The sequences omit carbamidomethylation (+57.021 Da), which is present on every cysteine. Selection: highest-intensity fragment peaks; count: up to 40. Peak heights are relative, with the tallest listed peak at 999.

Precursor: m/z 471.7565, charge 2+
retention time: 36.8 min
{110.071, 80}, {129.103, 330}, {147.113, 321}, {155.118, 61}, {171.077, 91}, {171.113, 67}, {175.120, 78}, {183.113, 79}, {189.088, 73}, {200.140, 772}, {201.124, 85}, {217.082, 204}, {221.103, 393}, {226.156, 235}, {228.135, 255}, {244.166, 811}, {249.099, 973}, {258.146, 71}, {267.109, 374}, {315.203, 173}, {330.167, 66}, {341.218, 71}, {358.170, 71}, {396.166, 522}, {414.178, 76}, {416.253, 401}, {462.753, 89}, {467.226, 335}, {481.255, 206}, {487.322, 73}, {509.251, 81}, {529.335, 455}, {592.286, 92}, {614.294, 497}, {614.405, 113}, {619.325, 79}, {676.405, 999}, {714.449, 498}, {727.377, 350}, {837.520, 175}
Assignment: EHFITAPK
How sure: 0.99
Theoretical neutral mass: 941.4971 Da
Precursor error: +1.5 ppm
Source protein: Coiled-coil domain-containing protein 60 (CCDC60, Q8IWA6)
Residues: 209-216
Protein's organism: Homo sapiens
Residues the ladder does not order: E1-H2
Peak labels:
| m/z | ion |
|---|---|
| 110.071 | H immonium |
| 129.103 | y(1)-H2O |
| 147.113 | y(1) |
| 226.156 | y(2)-H2O |
| 244.166 | y(2) |
| 249.099 | b(2)-H2O |
| 267.109 | b(2) |
| 315.203 | y(3) |
| 396.166 | b(3)-H2O |
| 414.178 | b(3) |
| 416.253 | y(4) |
| 462.753 | precursor-H2O(2+) |
| 509.251 | b(4)-H2O |
| 529.335 | y(5) |
| 676.405 | y(6) |

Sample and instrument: The biological material was derived from Homo sapiens. For these spectra the fragmentation method was HCD.